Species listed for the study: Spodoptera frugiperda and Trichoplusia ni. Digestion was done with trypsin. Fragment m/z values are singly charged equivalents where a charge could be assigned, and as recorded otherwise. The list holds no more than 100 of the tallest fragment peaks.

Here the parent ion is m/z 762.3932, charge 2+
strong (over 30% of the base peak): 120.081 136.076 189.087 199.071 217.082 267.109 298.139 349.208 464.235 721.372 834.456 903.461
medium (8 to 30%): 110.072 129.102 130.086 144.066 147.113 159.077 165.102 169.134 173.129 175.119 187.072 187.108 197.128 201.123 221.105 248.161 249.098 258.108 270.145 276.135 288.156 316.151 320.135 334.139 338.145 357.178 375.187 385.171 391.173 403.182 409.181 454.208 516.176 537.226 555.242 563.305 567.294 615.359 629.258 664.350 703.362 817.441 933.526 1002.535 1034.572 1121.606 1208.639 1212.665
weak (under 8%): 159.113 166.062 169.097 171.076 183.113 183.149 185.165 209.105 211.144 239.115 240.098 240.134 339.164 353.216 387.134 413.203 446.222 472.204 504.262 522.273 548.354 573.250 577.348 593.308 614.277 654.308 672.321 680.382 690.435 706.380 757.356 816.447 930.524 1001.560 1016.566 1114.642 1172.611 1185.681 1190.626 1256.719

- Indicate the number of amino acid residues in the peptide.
  It contains 15 residues.

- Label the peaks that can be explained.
  m/z 147.113: y1 +K
m/z 248.161: y2 +T
m/z 349.208: y3 +T
m/z 464.235: y4 +D
m/z 563.305: y5 +V
m/z 664.350: y6 +T
m/z 721.372: y7 +G
m/z 834.456: y8 +L
m/z 933.526: y9 +V
m/z 1034.572: y10 +T
m/z 1121.606: y11 +S
m/z 1208.639: y12 +S
m/z 217.082: b2 +DT
m/z 316.151: b3 +V
m/z 403.182: b4 +S
m/z 129.102: y1-H2O
m/z 130.086: y1-NH3
m/z 446.222: y4-H2O
m/z 703.362: y7-H2O
m/z 816.447: y8-H2O
m/z 1016.566: y10-H2O
m/z 1190.626: y12-H2O
m/z 199.071: b2-H2O
m/z 298.139: b3-H2O
m/z 385.171: b4-H2O
m/z 472.204: b5-H2O
m/z 573.250: b6-H2O
m/z 672.321: b7-H2O
m/z 189.087: a2
m/z 288.156: a3
m/z 375.187: a4
m/z 159.077: internal GT
m/z 159.113: internal VS-CO
m/z 169.097: internal VS-H2O
m/z 173.129: internal TV-CO
m/z 183.113: internal TV-H2O
m/z 187.108: internal VS
m/z 201.123: internal TV

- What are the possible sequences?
  DTVSSTVLGTVDTTK
Match probability: 99%

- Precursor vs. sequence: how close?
  Theoretical m/z = 762.3936, thus error = -0.5 ppm.

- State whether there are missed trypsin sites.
  Zero missed sites.

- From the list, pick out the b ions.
  b2, b3 and b4.